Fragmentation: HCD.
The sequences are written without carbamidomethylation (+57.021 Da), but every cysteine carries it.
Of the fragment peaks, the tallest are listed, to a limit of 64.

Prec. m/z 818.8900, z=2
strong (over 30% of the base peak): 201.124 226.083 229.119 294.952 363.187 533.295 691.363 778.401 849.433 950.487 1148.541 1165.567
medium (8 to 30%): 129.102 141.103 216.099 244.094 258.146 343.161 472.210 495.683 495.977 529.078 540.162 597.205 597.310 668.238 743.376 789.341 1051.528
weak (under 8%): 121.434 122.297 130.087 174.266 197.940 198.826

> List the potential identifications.
#1 N(deam)INENTTASGTGLSEK (0.99)

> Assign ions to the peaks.
129.102,y1-H2O
130.087,y1-NH3
201.124,a2
216.099,int NT
226.083,int NE-H2O
229.119,b2
244.094,int NE
258.146,y2-H2O
343.161,b3
363.187,y3
472.210,b4
533.295,y5
691.363,y7
778.401,y8
849.433,y9
950.487,y10
1051.528,y11
1148.541,y12-NH3
1165.567,y12

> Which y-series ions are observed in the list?
y3, y5, y7, y8, y9, y10, y11 and y12.

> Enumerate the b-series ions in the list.
b2, b3 and b4.

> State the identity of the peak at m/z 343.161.
You are looking at b3 at m/z 343.161, which corresponds to the first 3 residues (NIN), charge 1+.